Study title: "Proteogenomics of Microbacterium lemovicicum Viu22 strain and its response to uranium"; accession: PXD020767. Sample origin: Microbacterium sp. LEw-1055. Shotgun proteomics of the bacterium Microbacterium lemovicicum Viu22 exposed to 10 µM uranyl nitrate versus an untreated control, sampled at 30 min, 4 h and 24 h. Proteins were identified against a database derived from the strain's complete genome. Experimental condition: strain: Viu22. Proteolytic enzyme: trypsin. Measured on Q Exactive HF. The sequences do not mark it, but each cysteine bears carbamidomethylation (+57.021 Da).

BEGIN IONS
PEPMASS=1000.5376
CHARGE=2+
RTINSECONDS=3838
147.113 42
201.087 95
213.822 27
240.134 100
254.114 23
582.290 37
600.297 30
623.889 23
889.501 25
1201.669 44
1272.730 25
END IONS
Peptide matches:
  EAAEKAQAALQEAGATVTLK (prob. 90%)
Molecular formula: C85H146N24O31
Intensity explained: 68%
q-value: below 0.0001
Peak annotations:
- b2, 201.087
- y12, 1201.669
- y1, 147.113
- b6-H2O, 582.290
- b6, 600.297
- y9, 889.501
- y13, 1272.730
- b3-H2O, 254.114